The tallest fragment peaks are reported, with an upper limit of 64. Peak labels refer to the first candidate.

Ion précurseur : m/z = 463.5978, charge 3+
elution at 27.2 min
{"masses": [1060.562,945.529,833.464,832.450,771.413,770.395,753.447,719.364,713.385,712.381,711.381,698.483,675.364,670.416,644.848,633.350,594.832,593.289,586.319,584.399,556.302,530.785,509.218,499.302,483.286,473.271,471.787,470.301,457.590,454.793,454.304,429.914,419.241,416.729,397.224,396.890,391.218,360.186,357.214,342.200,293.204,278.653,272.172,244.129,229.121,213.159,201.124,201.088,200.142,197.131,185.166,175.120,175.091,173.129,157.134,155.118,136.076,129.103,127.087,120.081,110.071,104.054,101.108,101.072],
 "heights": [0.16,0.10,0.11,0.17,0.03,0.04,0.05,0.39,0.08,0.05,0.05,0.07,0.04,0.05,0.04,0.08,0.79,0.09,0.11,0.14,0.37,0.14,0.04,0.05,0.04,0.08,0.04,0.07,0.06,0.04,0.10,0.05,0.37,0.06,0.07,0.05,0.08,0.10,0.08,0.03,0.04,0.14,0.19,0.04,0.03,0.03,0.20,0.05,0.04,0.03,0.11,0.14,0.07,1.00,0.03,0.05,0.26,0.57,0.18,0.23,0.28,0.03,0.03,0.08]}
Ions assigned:
175.120 → y1
272.172 → y2
419.241 → y3
556.302 → y4
278.653 → y4++
719.364 → y5
360.186 → y5++
832.450 → y6
416.729 → y6++
945.529 → y7
473.271 → y7++
1060.562 → y8
530.785 → y8++
594.832 → y9++
396.890 → y9+++
429.914 → y10+++
201.124 → b2
670.416 → b6
586.319 → y9-NH3++
173.129 → a2
457.590 → parent-H2O+++
244.129 → internal-KD
342.200 → internal-DLL
357.214 → internal-KDL
470.301 → internal-KDLL
101.108 → immonium K
110.071 → immonium H
120.081 → immonium F
136.076 → immonium Y
397.224 → y9+++ isotope
Likeliest peptide: TVKDLLYHFPR - 0.99
Theoretical neutral mass: 1387.7612 Da
Mass error: +7.4 ppm
Intensity explained: 69%
Bonds covered: 10 of 10
From protein: ATP-dependent DNA helicase RecG (SAMN02745219_02875, A0A1M6KG89)
Measured neutral mass: 1387.772 Da
Stretches of unproven order: none

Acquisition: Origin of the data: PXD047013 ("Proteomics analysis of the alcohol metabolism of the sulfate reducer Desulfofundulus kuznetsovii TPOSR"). Sampled organism(s): Desulfofundulus sp. TPOSR. Recorded for this sample: strain: TPOSR (DSM 110707); genome: GCF_011393055.1; material: cells; treatment: lactate (20 mM) as electron donor; time: mid-exponential phase. Peptides were produced with trypsin as the protease. Spectra were acquired by HCD fragmentation; the instrument was Orbitrap Exploris 480.